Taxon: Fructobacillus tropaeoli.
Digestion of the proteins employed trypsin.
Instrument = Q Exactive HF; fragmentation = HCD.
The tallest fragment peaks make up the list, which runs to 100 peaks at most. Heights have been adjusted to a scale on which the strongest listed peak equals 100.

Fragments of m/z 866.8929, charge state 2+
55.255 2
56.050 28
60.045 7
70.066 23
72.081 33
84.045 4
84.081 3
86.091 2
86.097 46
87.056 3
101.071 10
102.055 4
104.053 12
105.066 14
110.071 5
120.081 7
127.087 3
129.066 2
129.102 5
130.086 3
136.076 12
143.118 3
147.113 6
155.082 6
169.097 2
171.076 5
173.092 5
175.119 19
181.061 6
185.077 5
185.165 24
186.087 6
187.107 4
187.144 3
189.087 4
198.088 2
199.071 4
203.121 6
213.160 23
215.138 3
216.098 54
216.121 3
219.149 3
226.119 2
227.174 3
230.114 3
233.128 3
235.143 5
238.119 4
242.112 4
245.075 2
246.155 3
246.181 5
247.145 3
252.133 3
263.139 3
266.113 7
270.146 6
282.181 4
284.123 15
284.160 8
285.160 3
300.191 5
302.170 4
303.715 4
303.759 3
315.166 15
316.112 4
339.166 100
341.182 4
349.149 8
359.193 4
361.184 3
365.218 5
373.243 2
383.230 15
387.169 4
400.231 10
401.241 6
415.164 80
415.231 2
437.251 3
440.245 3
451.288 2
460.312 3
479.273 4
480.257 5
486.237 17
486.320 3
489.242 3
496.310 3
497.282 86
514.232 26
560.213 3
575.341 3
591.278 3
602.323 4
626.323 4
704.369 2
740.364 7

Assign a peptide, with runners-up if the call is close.
1. [Gln->pyro-Glu]-QTAMVYGQMNEPPGAR 0.99

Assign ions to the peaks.
P immonium (70.066) | V immonium (72.081) | a1 (84.045) | N immonium (87.056) | Q immonium (101.071) | E immonium (102.055) | M immonium (104.053) | Y immonium (136.076) | y1 (175.119) | internal-PGA (226.119) | y2 (246.155) | internal-PPG (252.133) | b3-H2O (266.113) | b3 (284.123) | internal-YGQ (349.149) | a4 (387.169) | y4 (400.231) | b4 (415.164) | y5-NH3 (480.257) | a5 (486.237) | y5 (497.282) | b5 (514.232) | y6 (626.323) | y7 (740.364)
Looks chimeric with: IVSTLGPSSTDVDTIVK/2 at m/z 866.47, with y1 (147.113) | b2 (213.160) | y2 (246.181) | b3 (300.191) | b4 (401.241) | y4 (460.312) | y5 (575.341)